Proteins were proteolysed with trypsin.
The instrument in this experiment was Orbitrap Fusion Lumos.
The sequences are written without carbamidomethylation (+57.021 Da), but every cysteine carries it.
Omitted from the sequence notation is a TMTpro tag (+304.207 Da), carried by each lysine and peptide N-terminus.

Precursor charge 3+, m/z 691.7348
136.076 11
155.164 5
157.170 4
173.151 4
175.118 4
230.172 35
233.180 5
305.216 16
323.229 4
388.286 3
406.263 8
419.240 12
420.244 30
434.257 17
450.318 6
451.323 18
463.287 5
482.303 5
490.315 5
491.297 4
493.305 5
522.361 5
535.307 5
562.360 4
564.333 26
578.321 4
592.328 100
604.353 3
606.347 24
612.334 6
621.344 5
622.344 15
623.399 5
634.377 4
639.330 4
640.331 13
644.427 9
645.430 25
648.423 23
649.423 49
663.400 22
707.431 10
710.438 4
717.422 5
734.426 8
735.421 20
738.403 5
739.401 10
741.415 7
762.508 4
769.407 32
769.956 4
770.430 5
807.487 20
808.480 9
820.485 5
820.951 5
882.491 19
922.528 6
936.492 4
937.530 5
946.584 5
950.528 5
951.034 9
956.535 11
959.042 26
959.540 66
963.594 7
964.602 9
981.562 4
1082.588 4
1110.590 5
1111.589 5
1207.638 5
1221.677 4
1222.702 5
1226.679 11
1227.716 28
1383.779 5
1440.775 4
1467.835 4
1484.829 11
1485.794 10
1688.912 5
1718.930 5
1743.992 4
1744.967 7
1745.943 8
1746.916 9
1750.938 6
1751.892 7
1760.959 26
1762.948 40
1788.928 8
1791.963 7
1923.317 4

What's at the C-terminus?
K = lysine.

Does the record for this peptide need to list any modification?
No, none.

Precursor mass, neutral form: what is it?
Mass (neutral) 2072.183 Da, computed as (m/z − 1.00728) × 3.

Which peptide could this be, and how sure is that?
ETAYIVERPSTAK
ID confidence: 99%

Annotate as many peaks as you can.
136.076	immonium Y
305.216	whole tag
406.263	a1
434.257	b1
451.323	y1
482.303	y6^2
522.361	y2
535.307	b2
606.347	b3
623.399	y3
710.438	y4
734.426	y10^2
741.415	a4
769.407	b4
769.956	y11^2
807.487	y5
820.485	y12^2
882.491	b5
963.594	y6
981.562	b6
1110.590	b7
1111.589	b7 isotope
1467.835	y10

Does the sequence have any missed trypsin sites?
Missed cleavages: none.

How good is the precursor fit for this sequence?
m/z calculated: 691.7327. Resulting error: +3.0 ppm.